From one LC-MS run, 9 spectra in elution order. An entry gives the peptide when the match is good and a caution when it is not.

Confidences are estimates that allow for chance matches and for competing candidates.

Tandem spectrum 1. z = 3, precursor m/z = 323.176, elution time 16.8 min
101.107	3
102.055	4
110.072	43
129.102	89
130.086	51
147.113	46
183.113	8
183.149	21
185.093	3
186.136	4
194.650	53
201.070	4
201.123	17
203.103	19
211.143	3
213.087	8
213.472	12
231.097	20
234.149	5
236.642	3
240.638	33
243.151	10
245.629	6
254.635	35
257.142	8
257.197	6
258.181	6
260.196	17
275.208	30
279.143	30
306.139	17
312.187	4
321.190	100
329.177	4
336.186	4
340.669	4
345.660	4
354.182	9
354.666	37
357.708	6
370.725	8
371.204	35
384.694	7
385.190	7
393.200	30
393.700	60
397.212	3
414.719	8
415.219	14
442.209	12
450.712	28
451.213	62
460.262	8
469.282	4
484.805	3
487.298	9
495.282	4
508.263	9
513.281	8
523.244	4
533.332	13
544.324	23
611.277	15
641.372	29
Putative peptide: RVDHCPIK - 0.99
Calculated monoisotopic mass: 966.5069 Da; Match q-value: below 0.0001; Source protein: Peptidyl-prolyl cis-trans isomerase FKBP2 (Fkbp2, P45878); Position in protein: 36-43; Organism: Mus musculus
Peak identities: 147.11 is y1+, 260.20 is y2+, 460.26 is y4+, 371.20 is b3+, 508.26 is b4+, 254.64 is b4++, 611.28 is b5+, 306.14 is b5++, 354.67 is b6++, 129.10 is y1-H2O+, 130.09 is y1-NH3+, 354.18 is b3-NH3+, 245.63 is b4-H2O++, 345.66 is b6-H2O++, 451.21 is int. HCPI, 101.11 is immonium K, 110.07 is immonium H

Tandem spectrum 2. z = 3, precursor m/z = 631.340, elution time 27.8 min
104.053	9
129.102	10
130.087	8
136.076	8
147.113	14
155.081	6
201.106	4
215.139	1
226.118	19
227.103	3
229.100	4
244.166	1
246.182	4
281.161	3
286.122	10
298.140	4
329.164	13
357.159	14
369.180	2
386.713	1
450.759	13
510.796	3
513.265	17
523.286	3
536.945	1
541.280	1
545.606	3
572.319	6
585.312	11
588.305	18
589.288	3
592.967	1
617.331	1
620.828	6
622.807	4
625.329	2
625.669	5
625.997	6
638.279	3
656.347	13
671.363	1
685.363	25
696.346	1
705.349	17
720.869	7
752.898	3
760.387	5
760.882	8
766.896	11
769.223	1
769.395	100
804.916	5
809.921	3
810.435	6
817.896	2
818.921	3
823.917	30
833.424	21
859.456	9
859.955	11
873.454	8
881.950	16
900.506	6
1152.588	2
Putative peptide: VRSAVQRGTSTPEYNVK - 0.90
Calculated monoisotopic mass: 1890.9912 Da; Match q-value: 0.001; Source protein: Calpain-5 (Capn5, O08688); Position in protein: 549-565; Organism: Mus musculus
Peak identities: 147.11 is y1+, 246.18 is y2+, 523.29 is y4+, 818.92 is y15++, 572.32 is b11++, 685.36 is b13++, 766.90 is b14++, 823.92 is b15++, 873.45 is b16++, 129.10 is y1-H2O+, 130.09 is y1-NH3+, 809.92 is y15-H2O++, 625.33 is precursor-H2O+++, 625.67 is precursor-NH3+++, 136.08 is immonium Y, 626.00 is precursor-NH3+++ isotope

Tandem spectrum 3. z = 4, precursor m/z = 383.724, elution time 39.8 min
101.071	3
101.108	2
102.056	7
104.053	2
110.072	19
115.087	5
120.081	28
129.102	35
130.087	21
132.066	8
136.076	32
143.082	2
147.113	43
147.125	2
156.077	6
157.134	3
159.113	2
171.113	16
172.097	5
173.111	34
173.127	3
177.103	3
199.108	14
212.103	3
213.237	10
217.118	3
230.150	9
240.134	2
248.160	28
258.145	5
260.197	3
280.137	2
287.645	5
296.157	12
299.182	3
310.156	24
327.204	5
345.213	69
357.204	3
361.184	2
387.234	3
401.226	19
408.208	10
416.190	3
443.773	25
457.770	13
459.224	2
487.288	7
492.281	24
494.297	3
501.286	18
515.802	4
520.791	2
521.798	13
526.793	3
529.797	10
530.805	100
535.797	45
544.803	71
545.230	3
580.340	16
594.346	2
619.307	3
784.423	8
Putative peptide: AARAARFGISSVPTK - 0.99
Calculated monoisotopic mass: 1530.8631 Da; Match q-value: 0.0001; Source protein: SAP domain-containing ribonucleoprotein (Sarnp, Q9D1J3); Position in protein: 121-135; Organism: Mus musculus
Peak identities: 147.11 is y1+, 248.16 is y2+, 345.21 is y3+, 173.11 is y3++, 143.08 is b2+, 299.18 is b3+, 401.23 is b8++, 457.77 is b9++, 501.29 is b10++, 544.80 is b11++, 129.10 is y1-H2O+, 130.09 is y1-NH3+, 230.15 is y2-H2O+, 327.20 is y3-H2O+, 177.10 is b4-NH3++, 784.42 is b8-NH3+, 492.28 is b10-H2O++, 535.80 is b11-H2O++, 115.09 is a2+, 171.11 is int. GI, 199.11 is int. PT, 240.13 is int. GIS-H2O, 258.15 is int. GIS, 101.11 is immonium K, 120.08 is immonium F

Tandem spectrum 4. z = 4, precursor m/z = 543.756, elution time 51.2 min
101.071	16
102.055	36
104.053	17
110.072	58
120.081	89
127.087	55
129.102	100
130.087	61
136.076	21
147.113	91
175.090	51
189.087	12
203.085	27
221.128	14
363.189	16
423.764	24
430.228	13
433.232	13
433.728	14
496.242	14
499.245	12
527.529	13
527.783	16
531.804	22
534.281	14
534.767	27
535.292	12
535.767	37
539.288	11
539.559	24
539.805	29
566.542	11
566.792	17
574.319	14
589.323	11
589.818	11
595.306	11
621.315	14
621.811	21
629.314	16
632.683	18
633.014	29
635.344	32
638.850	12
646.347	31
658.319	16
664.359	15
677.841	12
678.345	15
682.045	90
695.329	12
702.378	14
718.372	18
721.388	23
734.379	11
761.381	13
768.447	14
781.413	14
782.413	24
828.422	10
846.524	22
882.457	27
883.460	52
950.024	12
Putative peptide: SHRGM(ox)TPAEAEMHFLENAK - 0.80; alternatively SHRGMTPAEAEM(ox)HFLENAK - 0.10
Peak identities for the first candidate: 147.11 is y1+, 574.32 is y5+, 721.39 is y6+, 695.33 is y12++, 496.24 is y13+++, 129.10 is y1-H2O+, 130.09 is y1-NH3+, 363.19 is b3-H2O+, 102.06 is immonium E, 104.05 is immonium M, 110.07 is immonium H, 120.08 is immonium F

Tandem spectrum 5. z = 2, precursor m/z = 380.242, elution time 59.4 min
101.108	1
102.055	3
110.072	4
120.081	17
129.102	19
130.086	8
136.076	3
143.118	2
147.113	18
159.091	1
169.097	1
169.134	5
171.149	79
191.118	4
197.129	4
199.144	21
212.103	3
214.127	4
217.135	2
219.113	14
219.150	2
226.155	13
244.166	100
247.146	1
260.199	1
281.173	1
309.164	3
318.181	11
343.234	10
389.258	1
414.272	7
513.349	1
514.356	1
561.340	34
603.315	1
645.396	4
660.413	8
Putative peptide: VVFAVPK - 0.99
Calculated monoisotopic mass: 758.4691 Da; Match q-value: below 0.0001; Source protein: Membrane-associated guanylate kinase, WW and PDZ domain-containing protein 1 (Magi1, Q6RHR9); Position in protein: 917-923; Organism: Mus musculus
Peak identities: 147.11 is y1+, 244.17 is y2+, 343.23 is y3+, 414.27 is y4+, 561.34 is y5+, 281.17 is y5++, 660.41 is y6+, 199.14 is b2+, 129.10 is y1-H2O+, 130.09 is y1-NH3+, 226.16 is y2-H2O+, 171.15 is a2+, 169.13 is int. VP-CO, 191.12 is int. FA-CO, 197.13 is int. VP, 219.11 is int. FA, 219.15 is int. VF-CO, 247.15 is int. VF, 318.18 is int. VFA, 101.11 is immonium K, 120.08 is immonium F

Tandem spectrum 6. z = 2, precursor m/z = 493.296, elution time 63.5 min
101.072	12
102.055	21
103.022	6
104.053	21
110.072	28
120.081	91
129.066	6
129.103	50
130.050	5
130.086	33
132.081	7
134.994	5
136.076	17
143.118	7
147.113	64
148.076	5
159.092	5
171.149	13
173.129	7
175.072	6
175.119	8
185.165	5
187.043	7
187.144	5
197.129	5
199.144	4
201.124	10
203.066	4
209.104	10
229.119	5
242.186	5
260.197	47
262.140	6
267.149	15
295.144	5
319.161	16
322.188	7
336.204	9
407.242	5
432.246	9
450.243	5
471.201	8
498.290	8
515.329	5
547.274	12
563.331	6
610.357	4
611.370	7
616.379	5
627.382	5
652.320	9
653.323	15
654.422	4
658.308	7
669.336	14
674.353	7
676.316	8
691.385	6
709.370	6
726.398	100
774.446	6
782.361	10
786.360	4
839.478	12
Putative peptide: MPLRLDIK - 0.50; alternatively RMPLLDIK - 0.10; alternatively none of these - 0.40
Peak identities for the first candidate: 147.11 is y1+, 260.20 is y2+, 498.29 is b4+, 611.37 is b5+, 726.40 is b6+, 839.48 is b7+, 129.10 is y1-H2O+, 130.09 is y1-NH3+, 242.19 is y2-H2O+, 627.38 is y5-NH3+, 709.37 is b6-NH3+, 104.05 is immonium M
Likely interfering peptide: VVHAFDMEDLGDK (3+, m/z 492.57): 199.14 is b2+, 262.14 is y2+, 319.16 is y3+, 336.20 is b3+, 407.24 is b4+, 432.25 is y4+, 547.27 is y5+, 669.34 is b6+, 676.32 is y6+

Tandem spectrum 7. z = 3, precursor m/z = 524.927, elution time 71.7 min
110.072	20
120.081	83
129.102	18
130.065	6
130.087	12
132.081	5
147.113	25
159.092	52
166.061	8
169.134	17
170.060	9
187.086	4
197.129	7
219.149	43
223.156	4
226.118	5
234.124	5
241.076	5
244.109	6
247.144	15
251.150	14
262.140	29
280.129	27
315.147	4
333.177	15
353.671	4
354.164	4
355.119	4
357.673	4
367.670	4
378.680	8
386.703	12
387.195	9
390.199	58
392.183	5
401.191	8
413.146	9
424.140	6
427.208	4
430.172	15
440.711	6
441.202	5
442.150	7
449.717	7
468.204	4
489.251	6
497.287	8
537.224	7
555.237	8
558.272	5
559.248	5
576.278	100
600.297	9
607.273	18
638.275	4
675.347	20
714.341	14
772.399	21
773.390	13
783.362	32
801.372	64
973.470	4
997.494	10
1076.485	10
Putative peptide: FVIHCNSPVWGADK - 0.99
Calculated monoisotopic mass: 1571.7555 Da; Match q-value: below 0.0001; Source protein: Core histone macro-H2A.1 (Macroh2a1, Q9QZQ8); Position in protein: 269-282; Organism: Mus musculus
Peak identities: 147.11 is y1+, 262.14 is y2+, 333.18 is y3+, 390.20 is y4+, 576.28 is y5+, 675.35 is y6+, 772.40 is y7+, 386.70 is y7++, 973.47 is y9+, 1076.49 is y10+, 607.27 is y11++, 247.14 is b2+, 497.29 is b4+, 600.30 is b5+, 714.34 is b6+, 357.67 is b6++, 801.37 is b7+, 401.19 is b7++, 449.72 is b8++, 997.49 is b9+, 129.10 is y1-H2O+, 130.09 is y1-NH3+, 558.27 is y5-H2O+, 559.25 is y5-NH3+, 280.13 is y5-NH3++, 783.36 is b7-H2O+, 392.18 is b7-H2O++, 440.71 is b8-H2O++, 441.20 is b8-NH3++, 219.15 is a2+, 169.13 is int. PV-CO, 197.13 is int. PV, 223.16 is int. IH-CO, 241.08 is int. HC, 244.11 is int. WG, 251.15 is int. IH, 315.15 is int. WGA, 355.12 is int. HCN, 430.17 is int. WGAD, 442.15 is int. HCNS, 468.20 is int. IHCN, 110.07 is immonium H, 120.08 is immonium F, 159.09 is immonium W

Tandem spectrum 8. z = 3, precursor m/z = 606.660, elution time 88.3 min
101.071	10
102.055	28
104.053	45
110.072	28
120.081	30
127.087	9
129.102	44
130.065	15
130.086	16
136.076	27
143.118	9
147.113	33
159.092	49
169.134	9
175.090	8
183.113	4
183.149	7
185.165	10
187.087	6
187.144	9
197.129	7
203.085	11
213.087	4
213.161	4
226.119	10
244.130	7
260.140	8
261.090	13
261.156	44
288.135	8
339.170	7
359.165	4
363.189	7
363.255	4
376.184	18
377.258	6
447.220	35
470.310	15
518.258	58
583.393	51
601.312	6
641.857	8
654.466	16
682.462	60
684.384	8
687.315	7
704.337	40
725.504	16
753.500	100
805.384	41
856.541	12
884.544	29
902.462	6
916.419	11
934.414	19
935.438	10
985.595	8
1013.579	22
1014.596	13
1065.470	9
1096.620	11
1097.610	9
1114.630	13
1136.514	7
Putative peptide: TRIVLVAMETWAADNK - 0.99
Calculated monoisotopic mass: 1816.9506 Da; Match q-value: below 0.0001; Source protein: Disintegrin and metalloproteinase domain-containing protein 22 (Adam22, Q9R1V6); Position in protein: 281-296; Organism: Mus musculus
Peak identities: 147.11 is y1+, 261.16 is y2+, 376.18 is y3+, 447.22 is y4+, 518.26 is y5+, 704.34 is y6+, 805.38 is y7+, 1065.47 is y9+, 1136.51 is y10+, 470.31 is b4+, 583.39 is b5+, 682.46 is b6+, 753.50 is b7+, 884.54 is b8+, 1013.58 is b9+, 1114.63 is b10+, 129.10 is y1-H2O+, 130.09 is y1-NH3+, 244.13 is y2-NH3+, 687.32 is y6-NH3+, 916.42 is y8-H2O+, 1096.62 is b10-H2O+, 1097.61 is b10-NH3+, 641.86 is b11-H2O++, 654.47 is a6+, 725.50 is a7+, 856.54 is a8+, 985.60 is a9+, 175.09 is int. AM-CO, 185.17 is int. IV-CO, 203.09 is int. AM, 213.16 is int. IV, 260.14 is int. TW-CO, 261.09 is int. ME, 288.14 is int. TW, 102.06 is immonium E, 104.05 is immonium M, 159.09 is immonium W

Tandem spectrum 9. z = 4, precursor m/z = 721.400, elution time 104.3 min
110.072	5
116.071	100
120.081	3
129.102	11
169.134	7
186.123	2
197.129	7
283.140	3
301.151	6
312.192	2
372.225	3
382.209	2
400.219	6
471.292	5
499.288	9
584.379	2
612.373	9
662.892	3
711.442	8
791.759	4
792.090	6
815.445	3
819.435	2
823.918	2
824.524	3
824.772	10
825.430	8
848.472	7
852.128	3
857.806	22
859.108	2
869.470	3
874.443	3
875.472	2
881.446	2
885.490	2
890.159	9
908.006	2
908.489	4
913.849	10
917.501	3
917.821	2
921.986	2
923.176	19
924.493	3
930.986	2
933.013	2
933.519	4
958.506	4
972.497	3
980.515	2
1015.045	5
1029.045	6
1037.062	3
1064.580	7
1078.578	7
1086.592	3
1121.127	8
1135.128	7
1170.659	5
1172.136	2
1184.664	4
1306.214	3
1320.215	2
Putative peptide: KGDVVIVLTGWRPGSGFTNTMRVVPVP - 0.99
Calculated monoisotopic mass: 2881.5637 Da; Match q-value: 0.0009; Source protein: Pyruvate kinase PKM (Pkm, P52480); Position in protein: 505-531; Organism: Mus musculus
Peak identities: 116.07 is y1+, 312.19 is y3+, 186.12 is b2+, 301.15 is b3+, 400.22 is b4+, 499.29 is b5+, 612.37 is b6+, 711.44 is b7+, 824.52 is b8+, 662.89 is b12++, 885.49 is b17++, 791.76 is b22+++, 824.77 is b23+++, 857.81 is b24+++, 890.16 is b25+++, 923.18 is b26+++, 197.13 is y2-H2O+, 283.14 is b3-H2O+, 382.21 is b4-H2O+, 372.23 is a4+, 471.29 is a5+, 584.38 is a6+, 120.08 is immonium F, 792.09 is b22+++ isotope

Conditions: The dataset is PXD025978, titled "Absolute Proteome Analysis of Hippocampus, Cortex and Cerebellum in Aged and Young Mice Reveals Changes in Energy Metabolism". Taxon: Mus musculus. Brain regions lysed in SDS; MED FASP digestion with LysC then trypsin without cysteine alkylation; LC-MS/MS on Q Exactive HF; MaxQuant analysis with total protein approach quantification. Experimental condition: strain: C57BL/10J; extract: SDS lysate, MED FASP LysC and trypsin digest. Enzyme: trypsin. Precursors were fragmented using HCD; instrument: Q Exactive HF.